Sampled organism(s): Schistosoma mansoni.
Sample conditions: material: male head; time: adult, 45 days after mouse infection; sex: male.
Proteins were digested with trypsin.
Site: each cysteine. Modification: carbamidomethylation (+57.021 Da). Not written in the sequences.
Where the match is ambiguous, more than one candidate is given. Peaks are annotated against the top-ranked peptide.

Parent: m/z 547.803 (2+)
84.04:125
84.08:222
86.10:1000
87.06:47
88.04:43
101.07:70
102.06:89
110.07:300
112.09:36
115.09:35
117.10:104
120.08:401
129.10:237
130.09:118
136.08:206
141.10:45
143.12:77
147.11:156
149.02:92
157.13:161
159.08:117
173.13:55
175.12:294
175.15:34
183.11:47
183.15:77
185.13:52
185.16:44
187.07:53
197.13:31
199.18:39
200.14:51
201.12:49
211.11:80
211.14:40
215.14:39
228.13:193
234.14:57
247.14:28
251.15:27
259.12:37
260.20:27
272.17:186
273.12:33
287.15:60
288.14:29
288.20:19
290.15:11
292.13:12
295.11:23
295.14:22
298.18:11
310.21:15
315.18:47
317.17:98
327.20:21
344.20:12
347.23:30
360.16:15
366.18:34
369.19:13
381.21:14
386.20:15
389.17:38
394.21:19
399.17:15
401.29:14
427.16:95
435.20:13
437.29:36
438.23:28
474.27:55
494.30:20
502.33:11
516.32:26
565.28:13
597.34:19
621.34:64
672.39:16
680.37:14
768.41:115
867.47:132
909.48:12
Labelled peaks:
imm. Q-NH3: 84.04
imm. L/I: 86.10
imm. D: 88.04
imm. Q: 101.07
imm. R-NH3: 112.09
imm. F: 120.08
y(1): 175.12
a(2): 200.14
b(2)-NH3: 211.11
b(2): 228.13
y(2)-NH3: 273.12
y(2): 290.15
b(3): 327.20
FFA internal: 366.18
y(3)-NH3: 386.20
VFF internal: 394.21
b(4): 474.27
b(5): 621.34
y(6): 768.41
y(7): 867.47
Possible peptides:
1. VQVFFAIDR (confidence 99%)
Mods: none | Elemental formula: C52H79N13O13 | Monoisotopic mass: 1093.5920 Da | Explained intensity: 43% | Protein: Sm 20.8 (Sm 20.8, P91804) | Location: 5-13 | Taxon: Schistosoma mansoni | Neutral mass: 1093.591 Da | Order not fixed by the main ion series: V1-Q2, A6-I7